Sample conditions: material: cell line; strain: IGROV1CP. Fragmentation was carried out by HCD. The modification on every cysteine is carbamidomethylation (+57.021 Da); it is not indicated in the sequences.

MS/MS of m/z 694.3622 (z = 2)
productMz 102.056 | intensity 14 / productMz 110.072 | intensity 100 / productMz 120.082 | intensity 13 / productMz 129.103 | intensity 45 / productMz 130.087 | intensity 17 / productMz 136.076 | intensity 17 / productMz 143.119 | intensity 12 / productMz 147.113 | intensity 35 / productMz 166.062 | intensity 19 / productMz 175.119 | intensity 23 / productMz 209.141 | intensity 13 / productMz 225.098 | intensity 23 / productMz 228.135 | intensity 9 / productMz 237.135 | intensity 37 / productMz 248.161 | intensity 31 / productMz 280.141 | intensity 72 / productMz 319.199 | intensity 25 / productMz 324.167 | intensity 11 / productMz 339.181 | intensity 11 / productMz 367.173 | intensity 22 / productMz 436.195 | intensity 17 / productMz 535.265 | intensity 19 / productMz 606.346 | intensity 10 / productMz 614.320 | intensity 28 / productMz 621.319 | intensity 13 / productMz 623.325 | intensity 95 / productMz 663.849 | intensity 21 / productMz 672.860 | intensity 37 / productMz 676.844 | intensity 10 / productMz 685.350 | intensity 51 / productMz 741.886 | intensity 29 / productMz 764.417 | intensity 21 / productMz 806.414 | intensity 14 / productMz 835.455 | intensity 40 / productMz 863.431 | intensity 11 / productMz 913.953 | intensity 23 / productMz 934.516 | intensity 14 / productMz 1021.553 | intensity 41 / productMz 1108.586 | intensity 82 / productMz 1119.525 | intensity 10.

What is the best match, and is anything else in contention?
(carb)-VHSSVASATSVATK
Est. probability: 99%

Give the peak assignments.
110.072 (imm. H) | 129.103 (y1-H2O) | 130.087 (y1-NH3) | 147.113 (y1) | 225.098 (int HS) | 248.161 (y2) | 280.141 (b2) | 319.199 (y3) | 339.181 (a3) | 367.173 (b3) | 436.195 (b4-H2O) | 535.265 (b11(2+)) | 606.346 (y6) | 614.320 (y13-H2O(2+)) | 623.325 (y13(2+)) | 764.417 (y8) | 835.455 (y9) | 934.516 (y10) | 1021.553 (y11) | 1108.586 (y12)

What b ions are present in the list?
b2, b3 and b11.

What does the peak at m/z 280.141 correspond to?
Assignment for m/z 280.141: b2, i.e. the first 2 residues (VH), charge 1+.

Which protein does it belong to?
Ornithine aminotransferase, mitochondrial (OAT, P04181), residues 18 to 31.

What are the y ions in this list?
y1, y2, y3, y6, y8, y9, y10, y11, y12 and y13.